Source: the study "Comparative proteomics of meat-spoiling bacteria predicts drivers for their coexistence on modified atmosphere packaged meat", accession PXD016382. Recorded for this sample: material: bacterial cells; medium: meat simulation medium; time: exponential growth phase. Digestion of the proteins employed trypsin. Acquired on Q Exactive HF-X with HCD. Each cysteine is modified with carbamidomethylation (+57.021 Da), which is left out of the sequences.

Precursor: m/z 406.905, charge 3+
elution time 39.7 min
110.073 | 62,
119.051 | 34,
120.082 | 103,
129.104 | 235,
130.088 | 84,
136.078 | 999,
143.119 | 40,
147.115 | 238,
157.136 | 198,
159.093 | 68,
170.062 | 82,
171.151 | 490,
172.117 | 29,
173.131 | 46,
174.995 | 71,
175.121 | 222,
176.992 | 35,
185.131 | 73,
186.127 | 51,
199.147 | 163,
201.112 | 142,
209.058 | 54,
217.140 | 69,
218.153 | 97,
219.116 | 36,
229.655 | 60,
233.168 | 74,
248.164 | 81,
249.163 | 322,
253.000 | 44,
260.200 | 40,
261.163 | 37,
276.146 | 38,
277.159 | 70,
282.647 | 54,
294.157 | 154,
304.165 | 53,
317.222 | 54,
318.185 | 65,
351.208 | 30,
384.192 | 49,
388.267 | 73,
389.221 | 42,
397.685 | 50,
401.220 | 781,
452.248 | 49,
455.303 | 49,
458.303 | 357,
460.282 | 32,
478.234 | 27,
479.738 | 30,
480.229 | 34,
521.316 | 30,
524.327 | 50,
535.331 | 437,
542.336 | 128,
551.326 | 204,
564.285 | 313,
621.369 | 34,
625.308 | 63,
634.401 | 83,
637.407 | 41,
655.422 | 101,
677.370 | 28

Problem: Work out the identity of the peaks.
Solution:
| m/z | ion |
|---|---|
| 175.12 | y1 +R |
| 304.17 | y2 +E |
| 401.22 | y3 +P |
| 201.11 | y3 2+ |
| 564.29 | y4 +Y |
| 282.65 | y4 2+ |
| 677.37 | y5 +I |
| 186.13 | b2 +GK |
| 455.30 | b5 +LGV |
| 542.34 | b6 +S |
| 655.42 | b7 +I |
| 384.19 | y3-NH3 |
| 524.33 | b6-H2O |
| 637.41 | b7-H2O |
| 136.08 | imm. Y |

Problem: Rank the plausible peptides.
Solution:
1) GKLGVSIYPER: 0.99

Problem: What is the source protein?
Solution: DUF871 domain-containing protein (CKN69_07580, A0A7Z8G538, Carnobacterium divergens), residues 2 to 12; the same sequence is also encoded elsewhere (other genes: 2).

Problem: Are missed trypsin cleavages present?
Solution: Missed sites: 1, after K2.

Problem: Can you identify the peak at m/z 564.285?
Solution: m/z 564.285 represents y4, namely the last 4 residues (YPER), charge 1+.